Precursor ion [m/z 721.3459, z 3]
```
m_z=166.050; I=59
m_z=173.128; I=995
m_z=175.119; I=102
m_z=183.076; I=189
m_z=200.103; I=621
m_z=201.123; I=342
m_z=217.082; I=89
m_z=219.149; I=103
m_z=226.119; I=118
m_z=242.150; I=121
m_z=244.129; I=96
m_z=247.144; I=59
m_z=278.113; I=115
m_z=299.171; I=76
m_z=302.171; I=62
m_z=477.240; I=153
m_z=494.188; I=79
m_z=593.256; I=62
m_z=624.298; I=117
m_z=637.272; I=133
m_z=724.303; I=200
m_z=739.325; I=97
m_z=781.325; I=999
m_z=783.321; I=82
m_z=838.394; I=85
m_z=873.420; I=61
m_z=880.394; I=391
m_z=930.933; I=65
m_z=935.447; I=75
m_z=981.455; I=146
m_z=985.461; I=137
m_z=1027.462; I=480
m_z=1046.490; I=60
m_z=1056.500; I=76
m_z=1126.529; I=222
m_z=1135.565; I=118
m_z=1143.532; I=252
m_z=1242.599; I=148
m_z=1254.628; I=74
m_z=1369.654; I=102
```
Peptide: SLTDYNVDKVFVGSC(+57.02)TNSR
Estimated probability: 99%
Could also be: nothing close
Chemical formula: C91H144N26O33S; Error: +2.3 ppm; Matched intensity: 69%; Cleavages seen: 13 of 18; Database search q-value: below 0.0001; Observed mass: 2161.016 Da
Matched peaks: {"a2": 173.13, "y1": 175.12, "b2": 201.12, "int(TD)": 217.08, "int(VF-CO)": 219.15, "int(DK)": 244.13, "int(VF)": 247.14, "int(YN)": 278.11, "b3": 302.17, "y4": 477.24, "int(TDYN)": 494.19, "y5": 637.27, "y6": 724.30, "y7": 781.33, "y15++": 873.42, "y8": 880.39, "y16++": 930.93, "y17++": 981.46, "y9": 1027.46, "y10": 1126.53, "b10": 1135.57, "y11": 1254.63, "y12": 1369.65}

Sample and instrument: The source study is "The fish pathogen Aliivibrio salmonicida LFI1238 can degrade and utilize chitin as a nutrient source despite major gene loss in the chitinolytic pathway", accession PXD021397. Origin (species): Aliivibrio salmonicida LFI1238. Recorded for this sample: strain: LFI1238; medium: minimal medium with 1% beta-chitin as sole carbon source; time: mid-exponential phase. Proteolysis: trypsin. These are HCD spectra acquired on Q Exactive.